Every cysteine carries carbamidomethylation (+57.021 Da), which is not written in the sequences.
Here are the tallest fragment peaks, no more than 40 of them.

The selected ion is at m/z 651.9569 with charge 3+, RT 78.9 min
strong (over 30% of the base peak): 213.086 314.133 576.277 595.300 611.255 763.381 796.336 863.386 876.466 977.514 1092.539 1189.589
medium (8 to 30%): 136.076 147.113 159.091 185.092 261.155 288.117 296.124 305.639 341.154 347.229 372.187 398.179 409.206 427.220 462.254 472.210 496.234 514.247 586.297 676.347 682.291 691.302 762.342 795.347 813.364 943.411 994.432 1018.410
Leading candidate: QFTHNANFMTADWENK (confidence 99%)
Mods: none; Elemental formula: C86H120N24O27S; Mass error: +0.7 ppm; Explained intensity: 48%; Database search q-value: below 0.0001; Observed mass: 1952.849 Da; Stretches of unproven order: Q1-H4, N5-N7, W13-E14
Ion assignments: y7 863.386 | b7-NH3 796.336 | y4 576.277 | b5-NH3 611.255 | y2 261.155 | y6 762.342 | b7 813.364 | b8-NH3 943.411 | y5 691.302 | b6-NH3 682.291 | imm. W 159.091 | b7-H2O^2 398.179 | y1 147.113 | b5-H2O^2 305.639 | y3-H2O 372.187 | b7-H2O 795.347 | y8 994.432 | internal-TAD 288.117 | b6-H2O^2 341.154 | b4 514.247 | b4-H2O 496.234 | b8-NH3^2 472.210

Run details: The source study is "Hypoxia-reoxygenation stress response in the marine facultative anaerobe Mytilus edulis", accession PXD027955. Organism: Mytilus edulis. Experimental condition: material: digestive gland mitochondria; extract: phosphoprotein enrichment; treatment: normoxic control. Proteins were proteolysed with trypsin. Data were collected on Q Exactive.